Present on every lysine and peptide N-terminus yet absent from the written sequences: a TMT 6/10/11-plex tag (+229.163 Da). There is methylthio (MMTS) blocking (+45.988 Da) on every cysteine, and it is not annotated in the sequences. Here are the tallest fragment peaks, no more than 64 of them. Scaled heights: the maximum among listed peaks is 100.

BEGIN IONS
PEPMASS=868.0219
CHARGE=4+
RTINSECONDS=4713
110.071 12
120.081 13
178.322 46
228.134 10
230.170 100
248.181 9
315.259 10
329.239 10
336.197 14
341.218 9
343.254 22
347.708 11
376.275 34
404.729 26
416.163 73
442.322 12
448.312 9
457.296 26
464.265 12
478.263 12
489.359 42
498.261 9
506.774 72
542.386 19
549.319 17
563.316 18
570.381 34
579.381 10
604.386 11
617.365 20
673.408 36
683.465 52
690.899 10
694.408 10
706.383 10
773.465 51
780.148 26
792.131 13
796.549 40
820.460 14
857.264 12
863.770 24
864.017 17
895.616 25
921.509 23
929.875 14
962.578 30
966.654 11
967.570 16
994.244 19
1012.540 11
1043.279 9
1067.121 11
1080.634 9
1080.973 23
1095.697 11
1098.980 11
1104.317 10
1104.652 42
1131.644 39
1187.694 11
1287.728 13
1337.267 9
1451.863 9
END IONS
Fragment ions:
- 376.275: y1
- 489.359: y2
- 604.386: y3
- 820.460: y5
- 921.509: y6
- 1131.644: y8
- 773.465: y10^2+
- 673.408: y12^3+
- 1067.121: y13^2+
- 1187.694: y16^2+
- 792.131: y16^3+
- 1287.728: y18^2+
- 1337.267: y19^2+
- 343.254: b1
- 457.296: b2
- 570.381: b3
- 683.465: b4
- 796.549: b5
- 895.616: b6
- 966.654: b7
- 1095.697: b8
- 1451.863: b12
- 962.578: b14^2+
- 780.148: b16^3+
- 994.244: b22^3+
- 315.259: a1
- 542.386: a3
- 863.770: prec-NH3^4+
- 228.134: internal NI
- 341.218: internal NII
- 230.170: tag ion
- 864.017: prec-NH3^4+ isotope
Proposed sequence: LNIIIVAEGAIDKN[Deamidated]GKPITSEDIK, 99%
Mods: deamidation on N14; Theoretical neutral mass: 3468.0626 Da; Mass error: -1.2 ppm; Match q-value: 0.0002; Protein match: ATP-dependent 6-phosphofructokinase, muscle type (Pfkm, P47857); Precursor neutral mass: 3468.058 Da

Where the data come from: Sample species: Mus musculus. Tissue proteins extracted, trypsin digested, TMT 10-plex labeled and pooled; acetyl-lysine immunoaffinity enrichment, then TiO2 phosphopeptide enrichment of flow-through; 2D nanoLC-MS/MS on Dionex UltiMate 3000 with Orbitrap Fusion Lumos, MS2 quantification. Conditions of this sample: strain: C57BL/6J; material: quadriceps muscle; extract: TiO2 phosphopeptide enrichment (acetyl-lysine flow-through); sex: female; mixed groups: young, aged, aged + Corylin, pooled reference. The proteins were cleaved with trypsin. Instrument: Orbitrap Fusion Lumos.